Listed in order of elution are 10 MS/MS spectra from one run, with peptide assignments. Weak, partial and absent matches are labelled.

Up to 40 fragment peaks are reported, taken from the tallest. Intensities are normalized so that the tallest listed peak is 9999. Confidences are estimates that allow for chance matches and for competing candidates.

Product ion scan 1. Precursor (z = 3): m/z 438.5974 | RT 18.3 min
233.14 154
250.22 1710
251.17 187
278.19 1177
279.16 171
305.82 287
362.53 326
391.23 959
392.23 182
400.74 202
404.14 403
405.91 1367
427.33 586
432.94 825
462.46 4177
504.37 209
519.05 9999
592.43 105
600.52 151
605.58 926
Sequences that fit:
1. NYLLSLPHK[TMT6plex], 99%
Marked peaks: {"250.22": "a2", "278.19": "b2", "305.82": "y3^2", "362.53": "y4^2", "391.23": "b3", "392.23": "b3 iso1", "400.74": "y8^3", "405.91": "y5^2", "432.94": "parent-18^3", "462.46": "y6^2", "504.37": "b4", "519.05": "y7^2"}

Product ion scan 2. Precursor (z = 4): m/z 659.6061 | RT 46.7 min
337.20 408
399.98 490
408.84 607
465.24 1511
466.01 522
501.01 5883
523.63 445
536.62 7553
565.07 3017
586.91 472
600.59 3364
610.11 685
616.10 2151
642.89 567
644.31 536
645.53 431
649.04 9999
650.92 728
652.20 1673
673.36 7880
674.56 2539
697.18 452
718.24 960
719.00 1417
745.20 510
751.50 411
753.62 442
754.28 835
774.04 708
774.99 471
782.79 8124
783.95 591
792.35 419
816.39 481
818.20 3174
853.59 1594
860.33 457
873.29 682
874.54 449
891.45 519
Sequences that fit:
1. [TMT6plex]-LSVSSLLAAGAPM[Oxidation]SSSASVPNLSSR with an M+1 precursor, 90%
Marked peaks: {"337.20": "y6^2", "565.07": "b10^2", "600.59": "b11^2", "649.04": "b12^2", "673.36": "y6", "674.56": "y6 iso1", "718.24": "y14^2", "754.28": "y15^2 or y7-18", "782.79": "y16^2", "816.39": "b6", "818.20": "y17^2", "853.59": "y18^2"}

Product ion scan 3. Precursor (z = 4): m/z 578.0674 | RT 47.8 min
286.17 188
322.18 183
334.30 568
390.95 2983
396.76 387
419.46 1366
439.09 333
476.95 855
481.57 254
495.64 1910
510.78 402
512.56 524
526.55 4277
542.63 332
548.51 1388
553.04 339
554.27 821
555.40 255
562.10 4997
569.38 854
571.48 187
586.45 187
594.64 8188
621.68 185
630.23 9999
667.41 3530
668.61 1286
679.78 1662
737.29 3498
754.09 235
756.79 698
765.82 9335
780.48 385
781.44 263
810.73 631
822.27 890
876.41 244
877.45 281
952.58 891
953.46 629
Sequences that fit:
1. [TMT6plex]-PGGLLLGDVAPNFEANTT[Dehydrated]VGR, 15%
2. [TMT6plex]-PGGLLLGDVAPNFEANT[Dehydrated]TVGR, 15%
3. [TMT6plex]-PGGLLLGDVAPNFE[Dehydrated]ANTTVGR, 5%
Marked peaks, taking the likeliest candidate: {"390.95": "b6^2", "419.46": "b7^2", "476.95": "b8^2", "526.55": "b9^2", "553.04": "b10-18^2", "554.27": "b4", "555.40": "b4 iso1", "562.10": "b10^2", "594.64": "y11^2", "630.23": "y12^2", "667.41": "b5 or b12^2", "679.78": "y13^2", "737.29": "y14^2", "765.82": "y15^2", "780.48": "b6", "822.27": "y16^2", "952.58": "b8", "953.46": "b8 iso1"}

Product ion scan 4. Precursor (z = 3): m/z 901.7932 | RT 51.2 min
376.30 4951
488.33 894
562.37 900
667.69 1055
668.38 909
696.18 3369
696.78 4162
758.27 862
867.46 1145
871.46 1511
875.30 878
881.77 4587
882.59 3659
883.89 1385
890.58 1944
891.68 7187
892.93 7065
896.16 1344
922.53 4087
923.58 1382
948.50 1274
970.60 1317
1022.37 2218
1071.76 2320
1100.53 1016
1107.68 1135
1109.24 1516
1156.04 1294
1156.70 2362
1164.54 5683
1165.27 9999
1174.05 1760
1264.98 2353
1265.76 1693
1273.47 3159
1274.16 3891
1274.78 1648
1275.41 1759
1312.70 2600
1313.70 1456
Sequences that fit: unknown

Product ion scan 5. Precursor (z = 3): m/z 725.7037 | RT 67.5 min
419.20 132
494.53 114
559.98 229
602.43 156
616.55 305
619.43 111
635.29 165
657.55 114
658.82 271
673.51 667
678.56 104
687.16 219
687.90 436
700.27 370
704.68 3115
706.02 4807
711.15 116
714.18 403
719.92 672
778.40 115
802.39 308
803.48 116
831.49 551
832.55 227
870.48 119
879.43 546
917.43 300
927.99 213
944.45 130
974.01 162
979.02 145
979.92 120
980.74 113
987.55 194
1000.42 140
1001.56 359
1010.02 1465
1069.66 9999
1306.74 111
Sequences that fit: no peptide assigned

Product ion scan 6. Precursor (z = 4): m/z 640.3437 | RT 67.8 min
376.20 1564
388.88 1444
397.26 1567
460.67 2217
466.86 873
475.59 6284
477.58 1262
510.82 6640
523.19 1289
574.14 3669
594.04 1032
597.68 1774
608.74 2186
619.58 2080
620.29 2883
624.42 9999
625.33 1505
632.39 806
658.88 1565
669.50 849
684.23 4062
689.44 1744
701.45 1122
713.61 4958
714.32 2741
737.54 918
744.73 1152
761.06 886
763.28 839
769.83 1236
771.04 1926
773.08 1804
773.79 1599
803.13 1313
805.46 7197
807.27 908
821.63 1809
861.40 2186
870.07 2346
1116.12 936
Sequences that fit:
1. [TMT6plex]-LLVEHQAISFMLAEMAM[Oxidation]K[TMT6plex] + a sodium ion in place of a proton (+21.982 Da) (site open), 75%
2. [TMT6plex]-LLVEHQAISFMLAEM[Oxidation]AMK[TMT6plex], carrying a sodium ion in place of a proton (+21.982 Da) at an undetermined site, 5%
Marked peaks, taking the likeliest candidate: {"376.20": "y1", "475.59": "b6^2", "510.82": "b7^2", "523.19": "y2", "594.04": "y3", "684.23": "b10^2 or b4", "713.61": "y10^2", "769.83": "y11^2", "805.46": "y12^2", "821.63": "b5"}

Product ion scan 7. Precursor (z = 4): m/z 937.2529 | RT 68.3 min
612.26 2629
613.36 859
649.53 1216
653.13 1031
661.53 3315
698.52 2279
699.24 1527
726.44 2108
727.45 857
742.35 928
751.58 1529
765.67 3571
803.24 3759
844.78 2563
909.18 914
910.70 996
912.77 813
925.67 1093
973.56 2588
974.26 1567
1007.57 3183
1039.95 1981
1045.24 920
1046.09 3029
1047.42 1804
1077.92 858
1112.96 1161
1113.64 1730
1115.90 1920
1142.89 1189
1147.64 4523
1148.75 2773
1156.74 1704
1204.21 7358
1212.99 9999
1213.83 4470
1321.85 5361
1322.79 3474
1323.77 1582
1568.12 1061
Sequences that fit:
1. [TMT6plex]-K[TMT6plex]LDLDNSGSLSVEEFMSLPELQQNPLVQR with an M+1 precursor, 75%
2. [TMT6plex]-K[TMT6plex]LDLDN[Deamidated]SGSLSVEEFMSLPELQQNPLVQR, 10%
Marked peaks, taking the likeliest candidate: {"612.26": "y5", "613.36": "y5 iso1", "661.53": "y11^2", "726.44": "y6", "727.45": "y6 iso1", "751.58": "b10^2", "844.78": "b12^2", "909.18": "b13^2", "910.70": "b4-18", "973.56": "b14^2", "1047.42": "b15^2", "1112.96": "b16^2", "1113.64": "y19-18^2", "1212.99": "b18^2", "1321.85": "y11", "1322.79": "y11 iso1"}

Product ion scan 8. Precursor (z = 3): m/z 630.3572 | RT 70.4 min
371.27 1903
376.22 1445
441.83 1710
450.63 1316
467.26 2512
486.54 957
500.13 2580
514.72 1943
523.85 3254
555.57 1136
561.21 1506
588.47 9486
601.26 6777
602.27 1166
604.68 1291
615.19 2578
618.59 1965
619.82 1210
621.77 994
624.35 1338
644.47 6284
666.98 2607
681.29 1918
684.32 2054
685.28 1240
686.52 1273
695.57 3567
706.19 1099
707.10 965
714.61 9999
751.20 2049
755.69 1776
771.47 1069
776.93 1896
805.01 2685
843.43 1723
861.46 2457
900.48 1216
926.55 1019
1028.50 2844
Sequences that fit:
1. [TMT6plex]-VLLESEQFLTELT[Dehydrated]R, 55%
2. [TMT6plex]-VLLESEQFLT[Dehydrated]ELTR, 15%
3. [TMT6plex]-VLLESEQFLTE[Dehydrated]LTR, 15%
Marked peaks, taking the likeliest candidate: {"371.27": "y3", "500.13": "y4", "514.72": "b7^2", "588.47": "b8^2", "601.26": "y5", "602.27": "y5 iso1", "624.35": "parent-18^3", "644.47": "b9^2", "684.32": "b4", "686.52": "b10-18^2", "695.57": "b10^2", "714.61": "y6", "771.47": "b5", "861.46": "y7", "900.48": "b6", "1028.50": "b7"}

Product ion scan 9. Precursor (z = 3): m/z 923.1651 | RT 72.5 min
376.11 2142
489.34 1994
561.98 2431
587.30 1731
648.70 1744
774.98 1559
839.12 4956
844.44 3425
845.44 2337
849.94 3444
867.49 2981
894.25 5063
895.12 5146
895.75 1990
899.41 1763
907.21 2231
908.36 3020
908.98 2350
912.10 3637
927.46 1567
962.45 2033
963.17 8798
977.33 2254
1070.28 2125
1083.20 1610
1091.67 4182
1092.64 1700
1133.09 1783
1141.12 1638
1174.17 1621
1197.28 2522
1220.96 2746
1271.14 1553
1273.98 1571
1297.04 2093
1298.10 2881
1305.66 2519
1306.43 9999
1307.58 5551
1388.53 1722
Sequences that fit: no reliable match

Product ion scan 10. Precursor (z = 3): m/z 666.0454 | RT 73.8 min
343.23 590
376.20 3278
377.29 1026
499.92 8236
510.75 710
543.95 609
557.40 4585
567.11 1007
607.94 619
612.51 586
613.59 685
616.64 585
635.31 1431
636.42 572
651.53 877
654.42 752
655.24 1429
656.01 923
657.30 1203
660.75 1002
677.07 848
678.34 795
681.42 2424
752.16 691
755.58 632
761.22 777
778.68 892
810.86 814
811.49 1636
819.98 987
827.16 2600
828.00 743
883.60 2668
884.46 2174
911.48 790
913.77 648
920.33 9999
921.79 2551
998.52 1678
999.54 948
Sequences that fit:
1. [TMT6plex]-PLALGADISMYSATK[TMT6plex], 15%
2. [TMT6plex]-LVNIVDDLVEC[Carbamidomethyl]VK[TMT6plex] and a sodium ion in place of a proton (+21.982 Da), position not fixed by the fragments, 10%
Marked peaks, taking the likeliest candidate: {"376.20": "y1", "377.29": "y1 iso1", "499.92": "y7-18^2", "635.31": "y4", "636.42": "y4 iso1", "681.42": "b5 or b11^2", "778.68": "y13^2", "810.86": "b14^2", "911.48": "y6-18"}

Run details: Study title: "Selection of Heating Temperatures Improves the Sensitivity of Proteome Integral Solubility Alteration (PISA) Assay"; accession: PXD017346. The specimen is from Homo sapiens. Lysates reduced (TCEP), alkylated (iodoacetamide), SP3 on-bead Lys-C/trypsin digestion, TMT labelling, pooling, high-pH reversed-phase fractionation into 24 fractions; LC-MS/MS with FAIMS on Orbitrap Fusion. Experimental condition: material: cell line lysate. Digest: trypsin. Fragment spectra were generated by CID and measured on Orbitrap Fusion. Fragment m/z values are accurate only to about 0.5.